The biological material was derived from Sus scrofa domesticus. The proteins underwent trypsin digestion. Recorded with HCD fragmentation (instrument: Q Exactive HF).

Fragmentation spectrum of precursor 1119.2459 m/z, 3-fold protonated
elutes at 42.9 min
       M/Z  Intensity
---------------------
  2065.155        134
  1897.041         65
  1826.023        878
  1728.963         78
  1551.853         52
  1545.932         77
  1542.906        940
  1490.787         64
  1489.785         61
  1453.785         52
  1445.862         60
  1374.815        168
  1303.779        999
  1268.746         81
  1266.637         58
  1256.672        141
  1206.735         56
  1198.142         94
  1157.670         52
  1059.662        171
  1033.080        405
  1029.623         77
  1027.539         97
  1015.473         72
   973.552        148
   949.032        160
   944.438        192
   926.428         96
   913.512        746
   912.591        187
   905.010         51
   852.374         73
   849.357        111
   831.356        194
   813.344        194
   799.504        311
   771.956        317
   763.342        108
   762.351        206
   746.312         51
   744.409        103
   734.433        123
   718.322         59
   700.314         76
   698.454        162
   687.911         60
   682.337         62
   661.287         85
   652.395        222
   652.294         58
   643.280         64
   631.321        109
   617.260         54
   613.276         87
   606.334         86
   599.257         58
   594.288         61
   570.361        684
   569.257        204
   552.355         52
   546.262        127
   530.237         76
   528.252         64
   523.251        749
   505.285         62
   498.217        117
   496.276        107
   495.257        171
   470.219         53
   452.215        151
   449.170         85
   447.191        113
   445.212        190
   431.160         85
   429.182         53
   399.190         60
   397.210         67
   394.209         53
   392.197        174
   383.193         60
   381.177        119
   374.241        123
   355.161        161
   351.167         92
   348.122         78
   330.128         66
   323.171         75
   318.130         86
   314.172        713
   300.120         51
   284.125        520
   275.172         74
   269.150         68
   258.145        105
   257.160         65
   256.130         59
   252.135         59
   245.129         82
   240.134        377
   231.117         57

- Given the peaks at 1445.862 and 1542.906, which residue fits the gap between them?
  The gap amounts to 97.044; the matching residue is proline (P) at residue mass 97.053.

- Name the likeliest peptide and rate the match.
  DVVMTDTSIAEEPAAPGEPAAPFFITKPVVQK
Estimated confidence: 0.99
Alternatives: none

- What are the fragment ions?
  275.17: y2; 374.24: y3; 570.36: y5; 698.45: y6; 799.50: y7; 912.59: y8; 1059.66: y9; 1206.74: y10; 1303.78: y11; 652.40: y11(2+); 1374.82: y12; 687.91: y12(2+); 1445.86: y13; 1542.91: y14; 771.96: y14(2+); 1728.96: y16; 1826.02: y17; 913.51: y17(2+); 1897.04: y18; 949.03: y18(2+); 2065.16: y20; 1033.08: y20(2+); 314.17: b3; 445.21: b4; 546.26: b5; 661.29: b6; 849.36: b8; 257.16: y2-H2O; 258.15: y2-NH3; 905.01: y17-NH3(2+); 528.25: b5-H2O; 643.28: b6-H2O; 831.36: b8-H2O; 944.44: b9-H2O; 1015.47: b10-H2O; 231.12: int. VM; 240.13: int. PAA; 245.13: int. PF; 284.13: int. PGE; 300.12: int. TDT-H2O; 318.13: int. TDT; 330.13: int. AEE; 348.12: int. MTD; 355.16: int. APGE; 381.18: int. PGEP; 392.20: int. PFF; 394.21: int. PAAPG; 447.19: int. VMTD; 449.17: int. MTDT; 452.22: int. PGEPA; 505.29: int. PFFI; 523.25: int. PAAPGE; 606.33: int. PFFIT; 631.32: int. PAAPFF

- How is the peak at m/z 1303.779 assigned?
  The signal at m/z 1303.779 corresponds to y11, namely the last 11 residues (PFFITKPVVQK), charge 1+.

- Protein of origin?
  Titin (A0A8D0P1X1), residues 1016 to 1047 (other genes whose proteins hold it: 31).

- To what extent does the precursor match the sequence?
  The theoretical value, m/z 1119.2425, yields a relative error of +3.0 ppm.

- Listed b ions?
  b3, b4, b5, b6 and b8.